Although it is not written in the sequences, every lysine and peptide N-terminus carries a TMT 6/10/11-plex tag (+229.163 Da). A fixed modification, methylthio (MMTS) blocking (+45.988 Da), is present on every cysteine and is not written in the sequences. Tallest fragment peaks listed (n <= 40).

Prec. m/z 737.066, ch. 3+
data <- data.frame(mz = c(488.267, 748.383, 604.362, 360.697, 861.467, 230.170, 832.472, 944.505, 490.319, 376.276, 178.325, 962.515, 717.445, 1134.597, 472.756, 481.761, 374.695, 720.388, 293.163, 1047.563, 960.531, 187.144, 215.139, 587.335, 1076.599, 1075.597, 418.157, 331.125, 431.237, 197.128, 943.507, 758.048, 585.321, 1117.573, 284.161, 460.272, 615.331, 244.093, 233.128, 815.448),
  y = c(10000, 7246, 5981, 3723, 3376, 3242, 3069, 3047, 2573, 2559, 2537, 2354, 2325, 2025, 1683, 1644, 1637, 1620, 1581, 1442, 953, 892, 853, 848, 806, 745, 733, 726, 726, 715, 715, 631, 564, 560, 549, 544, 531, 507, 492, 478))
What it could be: {"SGNPYITLSSQDINNK": "99%"}
Modified residues: only the fixed ones | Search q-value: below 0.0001 | Protein match: Alpha-actinin-3 (Actn3, O88990) | Protein positions: 601-616 | Neutral mass: 2208.176 Da | Order not shown by the fragments: S1-N3
Ions assigned:
mz,ion
187.14,IT-CO internal
197.13,IT-H2O internal
215.14,IT internal
230.17,whole tag
244.09,QD internal
331.13,SQD internal
376.28,y1
418.16,SSQD internal
460.27,a3
488.27,b3
490.32,y2
585.32,b4
587.34,y3-NH3
604.36,y3
717.45,y4
720.39,a5
748.38,b5
815.45,y5-NH3
832.47,y5
861.47,b6
943.51,y6-NH3
944.51,b7-H2O
960.53,y6
962.52,b7
1047.56,y7
1075.60,b8
1076.60,b8 isotope
1117.57,y8-NH3
1134.60,y8

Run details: The sample was sourced from Mus musculus. Conditions of this sample: strain: C57BL/6J; material: quadriceps muscle; extract: TiO2 phosphopeptide enrichment (acetyl-lysine flow-through); sex: male; mixed groups: young, aged, aged + Corylin, pooled reference. enzyme=trypsin. Tandem mass spectra were obtained on Orbitrap Fusion Lumos.